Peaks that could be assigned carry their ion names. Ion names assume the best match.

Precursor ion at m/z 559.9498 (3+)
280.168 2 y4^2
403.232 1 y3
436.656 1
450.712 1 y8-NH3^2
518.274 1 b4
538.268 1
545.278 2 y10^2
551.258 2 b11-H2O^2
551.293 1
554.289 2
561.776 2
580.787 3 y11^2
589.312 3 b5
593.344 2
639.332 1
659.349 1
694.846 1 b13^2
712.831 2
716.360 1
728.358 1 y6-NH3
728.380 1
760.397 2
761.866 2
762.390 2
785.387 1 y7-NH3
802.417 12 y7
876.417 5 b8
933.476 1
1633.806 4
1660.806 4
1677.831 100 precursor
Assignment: VRDFATADGADRIDR 90%
Modified residues: none | Calculated monoisotopic mass: 1676.8230 Da | Matched intensity: 82% | Cleavages seen: 6 of 14 | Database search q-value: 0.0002 | Protein: Holliday junction branch migration complex subunit RuvB (ruvB, B8H454) | Protein positions: 228-242 | Taxon: Caulobacter vibrioides | Order not fixed by the main ion series: V1-F4, T6-D8, G9-D11, D14-R15

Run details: Species of origin: Caulobacter vibrioides NA1000. Sample details: strain: NA1000; material: whole cells. Protease for the digest: trypsin. Spectrometer: timsTOF Pro.